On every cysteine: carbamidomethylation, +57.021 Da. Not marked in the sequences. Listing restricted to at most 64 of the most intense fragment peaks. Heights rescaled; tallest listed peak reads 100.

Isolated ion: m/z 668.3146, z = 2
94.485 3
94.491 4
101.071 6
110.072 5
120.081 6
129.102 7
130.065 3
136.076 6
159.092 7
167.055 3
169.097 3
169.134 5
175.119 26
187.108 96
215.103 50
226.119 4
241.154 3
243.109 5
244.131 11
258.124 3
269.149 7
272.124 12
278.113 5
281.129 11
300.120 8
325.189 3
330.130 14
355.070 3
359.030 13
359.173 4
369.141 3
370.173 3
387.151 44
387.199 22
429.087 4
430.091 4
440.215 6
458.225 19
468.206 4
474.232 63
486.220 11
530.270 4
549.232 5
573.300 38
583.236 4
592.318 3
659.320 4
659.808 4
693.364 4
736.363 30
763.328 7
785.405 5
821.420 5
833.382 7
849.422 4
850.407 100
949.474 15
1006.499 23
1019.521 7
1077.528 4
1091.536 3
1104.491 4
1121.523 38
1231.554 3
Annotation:
y1	175.119
y3	387.199
y4	474.232
y5	573.300
y6	736.363
y7	850.407
y8	949.474
y9	1006.499
y10	1121.523
b2	215.103
b3	330.130
b4	387.151
b5	486.220
b7	763.328
y3-17	370.173
y7-17	833.382
y10-17	1104.491
b4-18	369.141
b5-18	468.206
b6-17	583.236
a2	187.108
a5	458.225
internal VDG	272.124
internal NY	278.113
internal SPD	300.120
imm. Y	136.076
Likeliest peptide: DVDGVNYVSPDR, 0.99
Modifications: none | Bonds covered: 9 of 11 | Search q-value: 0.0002 | Protein's organism: Pristionchus pacificus

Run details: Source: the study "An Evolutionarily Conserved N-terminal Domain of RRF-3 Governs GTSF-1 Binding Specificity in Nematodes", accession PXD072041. The study covers Caenorhabditis briggsae and Pristionchus pacificus. Experimental condition: material: whole animals (gravid adults); genotype: wild type; treatment: IgG control (rabbit IgG); time: adult; extract: immunoprecipitation. Protein digestion was performed with trypsin. Instrument: Q Exactive Plus; fragmentation: HCD.